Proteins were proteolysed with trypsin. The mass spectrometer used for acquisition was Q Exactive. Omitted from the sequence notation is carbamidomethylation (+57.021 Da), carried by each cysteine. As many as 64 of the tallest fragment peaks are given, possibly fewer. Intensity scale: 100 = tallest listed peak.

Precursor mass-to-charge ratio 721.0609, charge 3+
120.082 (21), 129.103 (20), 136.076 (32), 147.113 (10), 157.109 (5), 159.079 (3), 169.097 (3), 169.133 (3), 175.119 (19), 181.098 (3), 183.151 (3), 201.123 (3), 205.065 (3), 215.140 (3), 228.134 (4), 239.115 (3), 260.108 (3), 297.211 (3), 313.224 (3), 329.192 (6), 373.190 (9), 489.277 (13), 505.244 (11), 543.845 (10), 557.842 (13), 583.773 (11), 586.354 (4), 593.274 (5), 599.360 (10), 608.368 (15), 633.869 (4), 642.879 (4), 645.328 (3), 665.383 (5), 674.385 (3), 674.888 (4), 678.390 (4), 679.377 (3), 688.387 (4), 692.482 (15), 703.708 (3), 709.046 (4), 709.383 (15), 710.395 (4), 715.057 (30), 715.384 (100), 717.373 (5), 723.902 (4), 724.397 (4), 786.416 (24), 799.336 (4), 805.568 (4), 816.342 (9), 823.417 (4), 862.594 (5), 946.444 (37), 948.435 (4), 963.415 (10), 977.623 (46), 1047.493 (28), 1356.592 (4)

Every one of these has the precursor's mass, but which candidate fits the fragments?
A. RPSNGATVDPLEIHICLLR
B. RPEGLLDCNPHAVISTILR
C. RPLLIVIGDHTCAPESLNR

Answer: C

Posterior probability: 99%
Annotation:
* 157.109 = y1-18
* 169.097 = internal AP
* 175.119 = y1
* 201.123 = internal SL
* 228.134 = internal LN
* 239.115 = internal HT
* 297.211 = b5(2+)
* 489.277 = y4
* 557.842 = b10(2+)
* 583.773 = y10-18(2+)
* 599.360 = b11-18(2+)
* 608.368 = b11(2+)
* 679.377 = b12-18(2+)
* 688.387 = b12(2+)
* 692.482 = b6
* 715.057 = parent-18(3+)
* 715.384 = y6
* 723.902 = b13(2+)
* 724.397 = b13(2+) M+1
* 786.416 = y7
* 805.568 = b7
* 862.594 = b8
* 946.444 = y8
* 977.623 = b9
* 1047.493 = y9
* 1356.592 = y12